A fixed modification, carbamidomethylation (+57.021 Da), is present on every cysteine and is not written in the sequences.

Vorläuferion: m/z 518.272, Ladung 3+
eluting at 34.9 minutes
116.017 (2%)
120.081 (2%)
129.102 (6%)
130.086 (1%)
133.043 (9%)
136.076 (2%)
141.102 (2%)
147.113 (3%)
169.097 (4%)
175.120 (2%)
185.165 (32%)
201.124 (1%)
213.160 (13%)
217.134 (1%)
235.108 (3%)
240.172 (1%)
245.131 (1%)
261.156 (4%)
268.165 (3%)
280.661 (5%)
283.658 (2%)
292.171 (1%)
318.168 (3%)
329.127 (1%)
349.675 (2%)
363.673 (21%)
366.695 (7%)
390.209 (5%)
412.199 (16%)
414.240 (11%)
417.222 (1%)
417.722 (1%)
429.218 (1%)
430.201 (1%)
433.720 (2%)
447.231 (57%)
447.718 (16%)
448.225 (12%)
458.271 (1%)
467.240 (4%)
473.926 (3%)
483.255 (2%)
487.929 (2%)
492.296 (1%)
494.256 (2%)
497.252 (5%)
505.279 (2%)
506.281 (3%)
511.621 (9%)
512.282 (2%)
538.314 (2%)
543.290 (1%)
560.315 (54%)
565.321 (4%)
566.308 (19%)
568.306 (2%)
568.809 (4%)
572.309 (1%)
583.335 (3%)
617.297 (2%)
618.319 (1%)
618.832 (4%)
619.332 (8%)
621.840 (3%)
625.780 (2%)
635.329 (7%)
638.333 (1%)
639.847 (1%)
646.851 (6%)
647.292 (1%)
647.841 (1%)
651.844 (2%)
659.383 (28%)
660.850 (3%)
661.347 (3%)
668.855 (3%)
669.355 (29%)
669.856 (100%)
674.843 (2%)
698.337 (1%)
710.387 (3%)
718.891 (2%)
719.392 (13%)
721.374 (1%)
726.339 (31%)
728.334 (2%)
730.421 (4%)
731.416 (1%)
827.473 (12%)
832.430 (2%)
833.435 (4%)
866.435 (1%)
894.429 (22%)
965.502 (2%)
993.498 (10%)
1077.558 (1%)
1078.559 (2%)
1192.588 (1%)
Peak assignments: {"175.120": "y1", "390.209": "y3", "447.231": "y4", "560.315": "y5", "280.661": "y5^2", "659.383": "y6", "730.421": "y7", "827.473": "y8", "414.240": "y8^2", "494.256": "y9^2", "467.240": "b3", "566.308": "b4", "283.658": "b4^2", "726.339": "b5", "363.673": "b5^2", "412.199": "b6^2", "894.429": "b7", "447.718": "b7^2", "993.498": "b8", "497.252": "b8^2", "429.218": "y4-H2O", "430.201": "y4-NH3", "543.290": "y5-NH3", "538.314": "a4", "866.435": "a7", "965.502": "a8", "141.102": "int. PA-CO", "169.097": "int. PA", "185.165": "int. VL-CO", "213.160": "int. VL", "268.165": "int. PAV", "329.127": "int. CPA", "120.081": "Imm-F", "133.043": "Imm-C(cam)", "136.076": "Imm-Y"}
Candidate peptides: {"RFYVCPAVLGSQR": 0.99}
Molecular formula: C69H109N21O18S | Cleavages seen: 9 of 12 | Order taken from the database: R1-Y3, S11-Q12

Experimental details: Sample conditions: run type: standard. Precursors were fragmented using HCD. Origin: chemical peptide synthesis.